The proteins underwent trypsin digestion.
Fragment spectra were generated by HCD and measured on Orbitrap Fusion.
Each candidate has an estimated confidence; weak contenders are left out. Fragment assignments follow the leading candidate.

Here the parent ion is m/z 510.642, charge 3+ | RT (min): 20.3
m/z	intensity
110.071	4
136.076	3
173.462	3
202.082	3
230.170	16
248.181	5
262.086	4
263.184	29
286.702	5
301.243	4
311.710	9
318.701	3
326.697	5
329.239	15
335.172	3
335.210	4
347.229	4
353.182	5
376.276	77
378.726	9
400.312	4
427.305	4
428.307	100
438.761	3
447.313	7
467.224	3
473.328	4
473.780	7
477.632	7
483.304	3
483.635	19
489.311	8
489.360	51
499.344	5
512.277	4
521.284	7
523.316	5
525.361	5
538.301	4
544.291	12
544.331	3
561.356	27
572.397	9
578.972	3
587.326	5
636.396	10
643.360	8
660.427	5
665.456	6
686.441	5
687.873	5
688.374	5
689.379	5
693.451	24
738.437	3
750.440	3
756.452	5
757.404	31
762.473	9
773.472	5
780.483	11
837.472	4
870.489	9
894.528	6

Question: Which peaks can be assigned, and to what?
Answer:
* 202.082 = int SN
* 230.170 = cleaved tag
* 262.086 = int NM[+15.9949]
* 286.702 = y3-64^2
* 301.243 = a1
* 318.701 = y3^2
* 329.239 = b1
* 353.182 = int PPAS
* 376.276 = y1
* 400.312 = a2
* 428.307 = b2
* 467.224 = int PPASN
* 489.311 = precursor-64^3
* 489.360 = y2
* 525.361 = b3
* 572.397 = y3-64
* 636.396 = y3
* 665.456 = a5
* 686.441 = y4-64
* 693.451 = b5
* 750.440 = y4
* 762.473 = b6-18
* 773.472 = y5-64
* 780.483 = b6
* 837.472 = y5
* 894.528 = b7

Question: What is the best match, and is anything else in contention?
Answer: {"[+229.1629]-VVPPASNM[+15.9949]LK[+229.1629]": "high, 99%"}
Likely interfering peptide: [+229.1629]-QADVNLVNAK[+229.1629] (3+, m/z 510.64): y2 447.313, b3 544.291, y3 561.356, b4 643.360, y4 660.427, b5 757.404, b6 870.489